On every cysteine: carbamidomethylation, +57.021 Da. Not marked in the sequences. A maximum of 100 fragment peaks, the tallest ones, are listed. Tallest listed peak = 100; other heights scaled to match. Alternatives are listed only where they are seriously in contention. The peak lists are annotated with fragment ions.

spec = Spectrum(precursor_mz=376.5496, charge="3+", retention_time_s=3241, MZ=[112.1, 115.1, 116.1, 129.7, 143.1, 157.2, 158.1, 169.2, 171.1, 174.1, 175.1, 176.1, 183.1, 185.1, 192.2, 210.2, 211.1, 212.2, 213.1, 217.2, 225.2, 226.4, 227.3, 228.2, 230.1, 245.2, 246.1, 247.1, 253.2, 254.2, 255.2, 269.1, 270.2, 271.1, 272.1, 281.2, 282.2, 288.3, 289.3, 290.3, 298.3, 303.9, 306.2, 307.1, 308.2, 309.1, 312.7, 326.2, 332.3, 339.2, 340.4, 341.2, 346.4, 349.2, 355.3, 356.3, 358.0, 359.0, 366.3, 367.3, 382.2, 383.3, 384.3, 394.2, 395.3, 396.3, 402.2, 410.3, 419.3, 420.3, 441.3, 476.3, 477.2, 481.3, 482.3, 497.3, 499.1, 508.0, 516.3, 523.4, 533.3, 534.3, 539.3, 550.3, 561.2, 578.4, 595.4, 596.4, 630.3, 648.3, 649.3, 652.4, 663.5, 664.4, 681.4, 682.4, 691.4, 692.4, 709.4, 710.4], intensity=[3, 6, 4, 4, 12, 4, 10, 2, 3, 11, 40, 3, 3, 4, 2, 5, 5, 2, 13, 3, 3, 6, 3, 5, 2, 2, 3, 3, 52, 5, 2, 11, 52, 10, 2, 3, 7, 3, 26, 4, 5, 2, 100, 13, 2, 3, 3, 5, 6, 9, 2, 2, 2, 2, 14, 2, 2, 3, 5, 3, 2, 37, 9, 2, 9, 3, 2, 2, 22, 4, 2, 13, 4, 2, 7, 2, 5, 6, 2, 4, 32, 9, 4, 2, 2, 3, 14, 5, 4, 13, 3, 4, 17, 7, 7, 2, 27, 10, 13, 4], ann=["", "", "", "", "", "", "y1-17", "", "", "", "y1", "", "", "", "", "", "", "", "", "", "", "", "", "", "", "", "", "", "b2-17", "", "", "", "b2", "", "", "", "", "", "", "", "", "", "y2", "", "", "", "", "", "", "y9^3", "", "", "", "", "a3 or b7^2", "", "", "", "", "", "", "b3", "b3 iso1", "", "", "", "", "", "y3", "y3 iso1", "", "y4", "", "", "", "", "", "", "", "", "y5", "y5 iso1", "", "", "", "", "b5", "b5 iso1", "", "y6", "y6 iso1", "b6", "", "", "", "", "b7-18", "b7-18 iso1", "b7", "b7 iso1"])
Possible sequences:
#1 LRLPDGGIMR (prob. 0.99)
Mods: none
Theoretical neutral mass: 1126.6281 Da
Precursor mass error: -1.0 ppm
Share of listed intensity explained: 58%
Backbone bonds with an ion: 9 of 9
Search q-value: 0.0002
Observed mass: 1126.627 Da
Residues whose order the peaks leave open: none

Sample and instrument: The study covers Rhizobium sp. Leaf68 and Sphingomonas sp. Leaf257. The digestion used trypsin. Fragmentation was carried out by HCD, with Orbitrap Fusion as the instrument. The fragment scans are low resolution (about ±0.5 m/z).